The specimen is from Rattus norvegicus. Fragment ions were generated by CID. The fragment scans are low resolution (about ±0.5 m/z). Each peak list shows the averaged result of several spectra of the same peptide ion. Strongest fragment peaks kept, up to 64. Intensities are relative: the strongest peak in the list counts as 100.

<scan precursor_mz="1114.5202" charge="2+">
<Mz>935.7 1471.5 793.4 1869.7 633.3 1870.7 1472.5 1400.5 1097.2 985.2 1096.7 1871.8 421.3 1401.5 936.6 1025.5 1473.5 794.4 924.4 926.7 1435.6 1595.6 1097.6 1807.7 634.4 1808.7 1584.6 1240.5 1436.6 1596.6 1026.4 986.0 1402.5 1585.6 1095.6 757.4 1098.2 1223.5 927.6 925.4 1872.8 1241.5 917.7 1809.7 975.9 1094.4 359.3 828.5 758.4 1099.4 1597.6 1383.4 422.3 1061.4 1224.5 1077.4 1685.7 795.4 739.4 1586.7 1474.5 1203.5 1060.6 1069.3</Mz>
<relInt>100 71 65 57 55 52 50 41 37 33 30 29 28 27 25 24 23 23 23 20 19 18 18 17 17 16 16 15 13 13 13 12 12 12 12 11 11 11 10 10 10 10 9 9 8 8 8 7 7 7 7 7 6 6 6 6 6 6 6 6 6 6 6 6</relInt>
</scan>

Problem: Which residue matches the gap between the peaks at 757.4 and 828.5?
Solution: The distance between the peaks is 71.1, which fits the residue mass of alanine (A), 71.0.

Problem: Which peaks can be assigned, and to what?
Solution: 421.3 -> y3, 633.3 -> y5, 793.4 -> y6, 924.4 -> y7, 1025.5 -> y8, 1240.5 -> y10, 1400.5 -> y11, 1471.5 -> y12, 1584.6 -> y13, 1685.7 -> y14, 1869.7 -> y16, 935.7 -> y16^2, 985.2 -> y17^2, 359.3 -> b3, 757.4 -> b7, 828.5 -> b8, 1203.5 -> b11, 1435.6 -> b13, 1595.6 -> b14, 1807.7 -> b16, 1094.4 -> y9-18, 1223.5 -> y10-17, 1383.4 -> y11-17, 975.9 -> y17-18^2, 739.4 -> b7-18, 422.3 -> y3 M+1, 634.4 -> y5 M+1, 758.4 -> b7 M+1, 794.4 -> y6 M+1, 925.4 -> y7 M+1, 1026.4 -> y8 M+1, 1224.5 -> y10-17 M+1, 1241.5 -> y10 M+1, 1401.5 -> y11 M+1, 1436.6 -> b13 M+1, 1472.5 -> y12 M+1, 1585.6 -> y13 M+1, 1596.6 -> b14 M+1, 1808.7 -> b16 M+1, 1870.7 -> y16 M+1

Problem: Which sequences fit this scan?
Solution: MKVPSTIAC[+57.0215]QSTMC[+57.0215]PDVFR
Probability correct: 99%
Could also be: none

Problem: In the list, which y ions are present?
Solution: y3, y5, y6, y7, y8, y10, y11, y12, y13, y14, y16 and y17.